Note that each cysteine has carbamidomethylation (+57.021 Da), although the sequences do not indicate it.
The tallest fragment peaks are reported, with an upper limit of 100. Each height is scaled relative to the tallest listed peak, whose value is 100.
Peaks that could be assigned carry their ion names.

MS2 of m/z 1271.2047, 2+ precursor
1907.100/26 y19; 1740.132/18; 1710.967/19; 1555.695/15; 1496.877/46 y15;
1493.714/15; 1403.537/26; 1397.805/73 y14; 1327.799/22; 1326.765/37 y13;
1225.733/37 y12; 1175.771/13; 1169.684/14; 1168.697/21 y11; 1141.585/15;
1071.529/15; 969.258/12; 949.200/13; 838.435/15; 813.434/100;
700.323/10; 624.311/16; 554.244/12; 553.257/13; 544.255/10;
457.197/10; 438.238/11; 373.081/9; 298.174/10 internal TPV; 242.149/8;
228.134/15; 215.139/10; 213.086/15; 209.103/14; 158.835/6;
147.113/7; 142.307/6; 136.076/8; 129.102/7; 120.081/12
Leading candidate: VMTSDTPVTIVATGPLTNVATALIR [probable, 90%]
Chemical formula: C111H193N29O36S
Theoretical neutral mass: 2540.3884 Da
Intensity explained: 33%
Neutral mass: 2540.395 Da
Order not shown by the fragments: V1-T6, P7-I10, P15-R25

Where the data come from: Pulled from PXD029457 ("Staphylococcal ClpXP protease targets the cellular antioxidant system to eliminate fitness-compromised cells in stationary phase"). The sample was sourced from Staphylococcus aureus. Enzyme used for proteolysis: trypsin. The measurements were made on Orbitrap Fusion Lumos.